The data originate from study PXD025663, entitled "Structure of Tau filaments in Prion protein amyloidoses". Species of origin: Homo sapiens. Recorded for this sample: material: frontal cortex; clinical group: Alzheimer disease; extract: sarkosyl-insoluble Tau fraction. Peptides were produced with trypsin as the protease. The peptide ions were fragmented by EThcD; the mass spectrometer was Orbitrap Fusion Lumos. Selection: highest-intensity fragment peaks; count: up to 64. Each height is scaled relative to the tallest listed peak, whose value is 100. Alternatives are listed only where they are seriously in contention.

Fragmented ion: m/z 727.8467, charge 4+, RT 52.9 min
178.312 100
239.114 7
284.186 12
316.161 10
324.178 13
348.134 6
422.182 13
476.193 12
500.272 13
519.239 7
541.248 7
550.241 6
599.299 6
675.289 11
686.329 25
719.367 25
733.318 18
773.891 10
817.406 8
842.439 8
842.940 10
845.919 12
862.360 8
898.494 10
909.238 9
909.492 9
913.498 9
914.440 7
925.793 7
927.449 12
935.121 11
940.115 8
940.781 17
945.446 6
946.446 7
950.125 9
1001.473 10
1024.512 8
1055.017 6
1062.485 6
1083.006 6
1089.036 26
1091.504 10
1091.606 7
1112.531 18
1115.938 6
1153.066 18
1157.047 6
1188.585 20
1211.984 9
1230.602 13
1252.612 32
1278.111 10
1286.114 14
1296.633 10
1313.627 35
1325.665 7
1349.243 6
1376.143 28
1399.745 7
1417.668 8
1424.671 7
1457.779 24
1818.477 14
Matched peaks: 239.114 a2, 422.182 y3, 519.239 b10-18^2, 550.241 y4, 599.299 c5, 686.329 c6, 733.318 z6, 773.891 y13^2, 817.406 y14^2, 845.919 y15^2, 862.360 z7, 914.440 c8, 927.449 y16^2, 1001.473 c9, 1024.512 c19^2, 1055.017 z19^2, 1089.036 c20^2, 1112.531 z20^2, 1153.066 c21^2, 1188.585 c22^2, 1252.612 c23^2, 1278.111 z23^2, 1286.114 y23^2, 1313.627 z24^2, 1376.143 c25^2
Proposed peptide: HEALMSDLSAYGSSIQALREQAQSC(cam)R, 99%
Mods: carbamidomethylation on C25 | Formula: C119H194N38O43S2 | Theoretical neutral mass: 2907.3603 Da | Matched intensity: 43% | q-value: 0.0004 | Protein match: Spectrin alpha chain, non-erythrocytic 1 (SPTAN1, Q13813) | Position in protein: 932-957 | Species: Homo sapiens | Residues the ladder does not order: H1-E2, L4-M5, S14-R19, S24-C25